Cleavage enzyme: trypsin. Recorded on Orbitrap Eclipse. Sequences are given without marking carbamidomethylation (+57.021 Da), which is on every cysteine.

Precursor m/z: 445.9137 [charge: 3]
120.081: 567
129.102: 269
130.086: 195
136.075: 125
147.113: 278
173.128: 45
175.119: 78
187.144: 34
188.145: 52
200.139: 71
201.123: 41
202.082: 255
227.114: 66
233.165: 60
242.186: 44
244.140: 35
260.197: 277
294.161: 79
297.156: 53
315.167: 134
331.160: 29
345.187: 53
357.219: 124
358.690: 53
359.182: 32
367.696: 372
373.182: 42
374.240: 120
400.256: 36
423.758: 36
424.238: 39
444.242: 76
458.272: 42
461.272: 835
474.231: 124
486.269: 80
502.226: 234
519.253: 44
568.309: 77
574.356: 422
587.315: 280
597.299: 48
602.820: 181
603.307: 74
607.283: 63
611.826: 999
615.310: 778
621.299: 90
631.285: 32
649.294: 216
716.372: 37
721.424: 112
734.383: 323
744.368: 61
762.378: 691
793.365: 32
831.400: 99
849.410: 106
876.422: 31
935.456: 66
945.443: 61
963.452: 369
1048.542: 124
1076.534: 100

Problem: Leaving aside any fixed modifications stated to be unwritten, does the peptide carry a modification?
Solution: Nope.

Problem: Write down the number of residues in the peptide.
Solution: 11 residues.

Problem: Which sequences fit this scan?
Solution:
* LSREEFLSNLK (0.99)

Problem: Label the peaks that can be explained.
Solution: Imm-F 120.081; y1-H2O 129.102; y1-NH3 130.086; y1 147.113; a2 173.128; b2 201.123; int. SN 202.082; y2-H2O 242.186; int. SR 244.140; y2 260.197; int. LSN-H2O 297.156; int. LSN 315.167; b6-NH3^2 373.182; y3 374.240; y4-NH3 444.242; a4 458.272; y4 461.272; b4 486.269; int. SREE 502.226; y9^2 568.309; y5 574.356; a5 587.315; b5-H2O 597.299; y10-H2O^2 602.820; y10-NH3^2 603.307; y10^2 611.826; b5 615.310; y6 721.424; a6 734.383; b6-H2O 744.368; b6 762.378; a9 1048.542; b9 1076.534

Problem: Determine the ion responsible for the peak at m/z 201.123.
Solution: m/z 201.123 is b2: the first 2 residues (LS), charge 1+.

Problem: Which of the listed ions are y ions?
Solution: y1, y2, y3, y4, y5, y6, y9 and y10.

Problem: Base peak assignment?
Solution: The annotation at m/z 611.826 is y10^2, which stands for the last 10 residues (SREEFLSNLK), charge 2+.